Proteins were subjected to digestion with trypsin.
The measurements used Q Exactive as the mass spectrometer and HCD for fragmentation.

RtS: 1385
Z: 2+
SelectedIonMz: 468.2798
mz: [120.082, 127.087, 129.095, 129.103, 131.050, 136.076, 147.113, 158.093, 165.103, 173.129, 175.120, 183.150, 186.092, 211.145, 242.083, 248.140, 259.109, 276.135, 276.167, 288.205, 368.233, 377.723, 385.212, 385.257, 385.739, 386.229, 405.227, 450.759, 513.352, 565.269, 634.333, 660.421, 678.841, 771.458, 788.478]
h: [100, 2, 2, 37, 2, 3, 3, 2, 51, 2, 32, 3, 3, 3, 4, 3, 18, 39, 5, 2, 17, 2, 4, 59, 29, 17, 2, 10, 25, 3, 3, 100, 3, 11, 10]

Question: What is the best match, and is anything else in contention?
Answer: FQFKPIR
Est. probability: 0.99

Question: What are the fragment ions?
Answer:
imm. F 120.082
y1-NH3 158.093
y1 175.120
internal PI-CO 183.150
internal PI 211.145
a2 248.140
b2-NH3 259.109
b2 276.135
y2 288.205
y3-NH3 368.233
y3 385.257
y6-NH3²⁺ 386.229
y4 513.352
y5 660.421
y6-NH3 771.458
y6 788.478

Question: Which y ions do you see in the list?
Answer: y1, y2, y3, y4, y5 and y6.

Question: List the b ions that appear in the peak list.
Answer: b2.

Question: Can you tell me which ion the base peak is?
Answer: It is imm. F at m/z 120.082: the immonium ion of phenylalanine.